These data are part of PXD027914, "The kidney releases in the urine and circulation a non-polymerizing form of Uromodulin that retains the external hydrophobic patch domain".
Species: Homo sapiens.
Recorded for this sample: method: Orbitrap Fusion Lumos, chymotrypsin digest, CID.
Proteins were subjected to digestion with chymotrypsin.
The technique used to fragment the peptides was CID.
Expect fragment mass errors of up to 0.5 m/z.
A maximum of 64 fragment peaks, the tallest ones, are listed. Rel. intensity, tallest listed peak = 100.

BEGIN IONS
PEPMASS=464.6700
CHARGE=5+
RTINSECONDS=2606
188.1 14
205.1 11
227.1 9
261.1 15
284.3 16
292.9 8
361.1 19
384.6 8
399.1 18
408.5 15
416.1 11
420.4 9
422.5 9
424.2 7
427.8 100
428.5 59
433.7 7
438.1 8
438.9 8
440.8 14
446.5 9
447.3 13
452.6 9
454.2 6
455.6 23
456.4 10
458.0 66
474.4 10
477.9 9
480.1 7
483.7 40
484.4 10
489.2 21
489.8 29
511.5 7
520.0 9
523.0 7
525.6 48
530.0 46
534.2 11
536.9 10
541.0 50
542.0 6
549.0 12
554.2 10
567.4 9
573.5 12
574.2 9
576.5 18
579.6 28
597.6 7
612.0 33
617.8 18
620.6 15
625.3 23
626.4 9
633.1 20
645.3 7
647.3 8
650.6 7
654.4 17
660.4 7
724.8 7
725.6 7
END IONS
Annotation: 205.1 y(1); 554.2 y(4); 625.3 y(5); 427.8 y(7)++; 541.0 y(9)++; 633.1 y(11)++; 292.9 b(5)++; 620.6 b(11)++; 626.4 y(5) 13C
Proposed sequence: KKIVDQNTKLAPETKAVIHW (prob. 0.99)
Molecular formula: C106H175N29O29
Precursor mass error: +1.1 ppm
Share of listed intensity explained: 22%
Bond coverage: 7 of 19
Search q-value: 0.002
Source protein: Carboxypeptidase E (CPE, P16870)
Residues: 216-235
Peptide ends: one end was not made by the enzyme